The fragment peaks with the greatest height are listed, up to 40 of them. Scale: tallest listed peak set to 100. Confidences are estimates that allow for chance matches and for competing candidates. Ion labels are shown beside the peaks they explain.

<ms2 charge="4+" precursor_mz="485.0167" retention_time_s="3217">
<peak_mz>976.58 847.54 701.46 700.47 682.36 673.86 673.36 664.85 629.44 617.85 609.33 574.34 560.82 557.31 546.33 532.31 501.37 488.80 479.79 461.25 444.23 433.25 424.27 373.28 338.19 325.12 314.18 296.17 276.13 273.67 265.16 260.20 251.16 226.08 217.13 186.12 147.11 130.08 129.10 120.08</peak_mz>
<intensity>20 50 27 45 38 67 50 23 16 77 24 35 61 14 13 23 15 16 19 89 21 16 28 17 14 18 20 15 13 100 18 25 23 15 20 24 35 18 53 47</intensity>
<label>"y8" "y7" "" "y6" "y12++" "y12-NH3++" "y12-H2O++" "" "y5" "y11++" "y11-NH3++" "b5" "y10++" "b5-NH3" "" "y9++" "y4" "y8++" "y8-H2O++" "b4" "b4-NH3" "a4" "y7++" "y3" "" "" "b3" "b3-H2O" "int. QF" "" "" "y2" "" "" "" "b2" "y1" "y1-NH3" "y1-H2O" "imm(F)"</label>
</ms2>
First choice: GKQFIENGSEFAQKLLK (high, 99%)
Modified residues: none
Calculated mass: 1936.0418 Da
Cleavages seen: 15 of 16
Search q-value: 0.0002
Source protein: Extracellular glycoprotein lacritin (LACRT, Q9GZZ8)
Protein positions: 113-129
Measured neutral mass: 1936.038 Da

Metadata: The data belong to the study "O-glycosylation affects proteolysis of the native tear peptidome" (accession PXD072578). In terms of species, the sample is from Homo sapiens. Conditions of this sample: material: tear fluid; extract: endogenous peptides (10 kDa filtrate). No protease digestion was performed before the peptides were measured. Fragmentation by HCD; spectra measured on Orbitrap Eclipse.